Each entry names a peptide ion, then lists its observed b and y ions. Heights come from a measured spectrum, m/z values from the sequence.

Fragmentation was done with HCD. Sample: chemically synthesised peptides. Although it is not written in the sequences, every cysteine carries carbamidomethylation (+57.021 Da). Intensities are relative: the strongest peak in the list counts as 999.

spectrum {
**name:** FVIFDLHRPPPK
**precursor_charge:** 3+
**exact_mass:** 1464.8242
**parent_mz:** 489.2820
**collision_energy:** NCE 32
mz | I(rel) | annotation
--- | --- | ---
147.113 | 30 | y1
244.166 | 90 | y2
247.144 | 380 | b2
341.218 | 200 | y3
360.228 | 20 | b3
366.219 | 120 | y6 2+
422.761 | 270 | y7 2+
438.271 | 619 | y4
480.275 | 240 | y8 2+
553.809 | 669 | y9 2+
594.372 | 260 | y5
610.351 | 999 | y10 2+
659.885 | 190 | y11 2+
731.431 | 340 | y6
844.515 | 110 | y7
959.542 | 250 | y8
1106.611 | 80 | y9
}

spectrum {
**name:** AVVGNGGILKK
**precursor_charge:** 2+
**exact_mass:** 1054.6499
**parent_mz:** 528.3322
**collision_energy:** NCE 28
mz | I(rel) | annotation
--- | --- | ---
147.113 | 110 | y1
171.113 | 689 | b2
270.181 | 110 | b3
275.208 | 100 | y2
327.203 | 40 | b4
365.235 | 50 | y7 2+
388.292 | 70 | y3
393.745 | 90 | y8 2+
443.279 | 939 | y9 2+
492.814 | 110 | y10 2+
558.397 | 20 | y5
615.419 | 120 | y6
668.373 | 20 | b8
729.462 | 160 | y7
786.483 | 899 | y8
885.552 | 999 | y9
}

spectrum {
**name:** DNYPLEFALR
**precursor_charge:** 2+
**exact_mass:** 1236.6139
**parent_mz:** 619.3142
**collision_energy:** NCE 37
mz | I(rel) | annotation
--- | --- | ---
175.119 | 140 | y1
230.077 | 739 | b2
288.203 | 30 | y2
359.240 | 60 | y3
393.140 | 30 | b3
423.248 | 120 | y7 2+
504.779 | 10 | y8 2+
506.309 | 220 | y4
635.351 | 250 | y5
748.435 | 260 | y6
845.488 | 999 | y7
1008.551 | 70 | y8
}

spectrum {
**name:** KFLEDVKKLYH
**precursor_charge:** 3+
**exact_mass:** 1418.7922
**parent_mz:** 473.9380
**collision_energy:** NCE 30
mz | I(rel) | annotation
--- | --- | ---
156.077 | 650 | y1
276.171 | 60 | b2
280.663 | 36 | y4 2+
319.140 | 181 | y2
344.711 | 205 | y5 2+
394.245 | 999 | y6 2+
430.747 | 24 | b7 2+
432.224 | 120 | y3
451.758 | 72 | y7 2+
516.280 | 169 | y8 2+
518.297 | 36 | b4
551.337 | 24 | b9 2+
560.319 | 457 | y4
572.822 | 445 | y9 2+
632.869 | 48 | b10 2+
633.324 | 325 | b5
646.356 | 722 | y10 2+
688.414 | 181 | y5
732.393 | 84 | b6
787.482 | 36 | y6
860.488 | 72 | b7
902.509 | 48 | y7
988.583 | 36 | b8
1031.552 | 72 | y8
}

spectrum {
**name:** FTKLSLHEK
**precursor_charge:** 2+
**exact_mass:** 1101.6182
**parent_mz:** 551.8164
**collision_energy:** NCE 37
mz | I(rel) | annotation
--- | --- | ---
147.113 | 160 | y1
249.123 | 170 | b2
276.155 | 200 | y2
363.711 | 10 | y6 2+
377.218 | 30 | b3
413.214 | 559 | y3
427.758 | 260 | y7 2+
478.282 | 150 | y8 2+
490.302 | 120 | b4
526.298 | 170 | y4
577.334 | 40 | b5
613.330 | 659 | y5
690.419 | 80 | b6
726.414 | 999 | y6
827.477 | 60 | b7
854.509 | 430 | y7
955.557 | 130 | y8
}